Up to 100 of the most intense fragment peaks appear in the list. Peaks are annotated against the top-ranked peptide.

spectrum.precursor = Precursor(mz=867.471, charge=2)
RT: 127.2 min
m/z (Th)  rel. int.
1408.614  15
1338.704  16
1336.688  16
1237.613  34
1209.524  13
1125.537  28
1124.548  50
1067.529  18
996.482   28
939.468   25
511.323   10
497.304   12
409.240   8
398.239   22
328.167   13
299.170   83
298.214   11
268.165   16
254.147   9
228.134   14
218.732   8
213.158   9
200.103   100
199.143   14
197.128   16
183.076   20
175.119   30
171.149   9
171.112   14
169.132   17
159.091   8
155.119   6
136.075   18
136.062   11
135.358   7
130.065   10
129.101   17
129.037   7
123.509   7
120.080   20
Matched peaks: 175.12 is y1; 939.47 is y9; 996.48 is y10; 1067.53 is y11; 1124.55 is y12; 1237.61 is y13; 1336.69 is y14; 200.10 is b2; 299.17 is b3; 398.24 is b4; 497.30 is b5; 183.08 is b2-NH3; 171.11 is int. LG; 171.15 is int. VV-CO; 199.14 is int. VV; 213.16 is int. VL; 228.13 is int. QV; 298.21 is int. VVV; 120.08 is imm. F; 136.08 is imm. Y
Rank 1: AQVVVLGAGPAGYSAAFR, secure
Molecular formula: C79H124N22O22; Cleavages seen: 9 of 17; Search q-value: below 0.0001; Taxon: Proteus mirabilis; Precursor neutral mass: 1732.927 Da; Residues the ladder does not order: A1-Q2, P10-F17

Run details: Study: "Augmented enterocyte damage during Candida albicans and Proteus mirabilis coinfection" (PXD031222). The study's record names Candida albicans and Proteus mirabilis HI4320. Protease used: trypsin. Mass spectrometer: Q Exactive HF.